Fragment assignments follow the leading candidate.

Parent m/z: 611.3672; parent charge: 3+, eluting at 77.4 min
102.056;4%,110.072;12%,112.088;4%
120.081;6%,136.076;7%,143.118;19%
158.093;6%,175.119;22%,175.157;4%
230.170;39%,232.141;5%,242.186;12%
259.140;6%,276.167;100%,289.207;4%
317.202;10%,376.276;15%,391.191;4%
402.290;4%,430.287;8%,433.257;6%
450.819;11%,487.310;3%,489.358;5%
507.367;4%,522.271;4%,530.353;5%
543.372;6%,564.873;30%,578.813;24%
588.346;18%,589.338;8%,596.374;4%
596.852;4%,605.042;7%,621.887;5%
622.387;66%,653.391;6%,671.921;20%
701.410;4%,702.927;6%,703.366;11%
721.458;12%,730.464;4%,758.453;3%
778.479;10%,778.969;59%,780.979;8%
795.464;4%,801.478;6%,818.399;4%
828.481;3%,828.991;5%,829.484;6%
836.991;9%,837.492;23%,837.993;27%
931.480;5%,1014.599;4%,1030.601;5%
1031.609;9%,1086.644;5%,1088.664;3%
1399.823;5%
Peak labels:
- imm(R-NH3), 112.088
- y1-NH3, 158.093
- y1, 175.119
- tag ion, 230.170
- y2-NH3, 259.140
- y2, 276.167
- a1, 289.207
- b1, 317.202
- y3, 391.191
- a2, 402.290
- b2, 430.287
- b4^2, 450.819
- b5^2, 507.367
- b3, 543.372
- b6^2, 564.873
- y5, 589.338
- b7^2, 622.387
- b8^2, 671.921
- b9^2, 721.458
- y11^2, 758.453
- b10^2, 778.969
- b11^2, 829.484
Call: (tmt)-SILK(tmt)IDDVVN(deam)TR
Assignment confidence: 0.75
Alternative assignments: (tmt)-SILK(tmt)IDDVVNTR with an M+1 precursor - 0.20
Protein: T-complex protein 1 subunit delta (Cct4, P80315)
Protein positions: 528-539

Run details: Sample origin: Mus musculus. The study asks how loss of the tRNA-modifying Elongator subunit Elp3 changes the proteome of mouse bone marrow myeloid progenitors. Three pooled control (Elp3fl/fl) and three Elp3-deficient (Elp3fl/fl vav-iCre) samples were labelled with TMT 6-plex, combined and analysed together. Sample conditions: material: bone marrow myeloid progenitor cells (Lineage- Sca1- Kit+); genotypes mixed: control (Elp3 floxed) and Elp3-deficient (Elp3 floxed vav-iCre), 3 each. The protein sample was treated with trypsin for digestion. Source instrument: Q Exactive.